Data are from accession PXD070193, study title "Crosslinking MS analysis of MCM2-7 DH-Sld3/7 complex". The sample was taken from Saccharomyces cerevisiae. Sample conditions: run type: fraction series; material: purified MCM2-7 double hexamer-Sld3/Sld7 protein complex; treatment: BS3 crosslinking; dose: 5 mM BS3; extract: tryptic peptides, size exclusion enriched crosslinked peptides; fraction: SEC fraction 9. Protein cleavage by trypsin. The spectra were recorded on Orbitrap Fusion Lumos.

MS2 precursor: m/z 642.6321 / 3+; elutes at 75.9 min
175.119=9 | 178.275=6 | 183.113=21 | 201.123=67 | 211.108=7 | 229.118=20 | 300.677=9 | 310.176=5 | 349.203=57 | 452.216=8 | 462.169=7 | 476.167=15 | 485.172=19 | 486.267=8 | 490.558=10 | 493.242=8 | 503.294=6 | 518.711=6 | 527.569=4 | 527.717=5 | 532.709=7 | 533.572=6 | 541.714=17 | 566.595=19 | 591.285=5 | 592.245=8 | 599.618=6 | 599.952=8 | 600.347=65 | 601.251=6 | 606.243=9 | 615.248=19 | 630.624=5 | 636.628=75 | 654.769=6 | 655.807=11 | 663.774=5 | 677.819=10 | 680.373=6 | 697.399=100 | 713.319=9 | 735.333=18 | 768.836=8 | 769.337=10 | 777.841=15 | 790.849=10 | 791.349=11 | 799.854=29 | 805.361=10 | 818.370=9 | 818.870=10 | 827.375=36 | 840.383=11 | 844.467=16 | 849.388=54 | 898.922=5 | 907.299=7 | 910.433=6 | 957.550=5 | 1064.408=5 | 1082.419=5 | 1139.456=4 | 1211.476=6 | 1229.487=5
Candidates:
1. EVVEDETELFPPNLTR with a calcium ion in place of two protons (+37.947 Da); the site is not settled (confidence 0.90)
Source protein: DNA replication licensing factor MCM7 (MCM7, P38132)
Residues: 183-198
Labelled peaks:
mz,ion
175.12,y1 +R
503.29,y4 +NLT
600.35,y5 +P
300.68,y5++
697.40,y6 +P
349.20,y6++
844.47,y7 +F
957.55,y8 +L
677.82,y11++ +ETE(ca)
735.33,y12++ +D
799.85,y13++ +E
533.57,y13+++
849.39,y14++ +V
566.60,y14+++
898.92,y15++ +V
599.62,y15+++
229.12,b2 +EV
1082.42,b9
1229.49,b10 +F
486.27,y4-NH3
680.37,y6-NH3
790.85,y13-H2O++
840.38,y14-H2O++
211.11,b2-H2O
310.18,b3-H2O
1064.41,b9-H2O
1211.48,b10-H2O
201.12,a2
636.63,parent-H2O+++
599.95,y15+++ iso1
791.35,y13-H2O++ iso1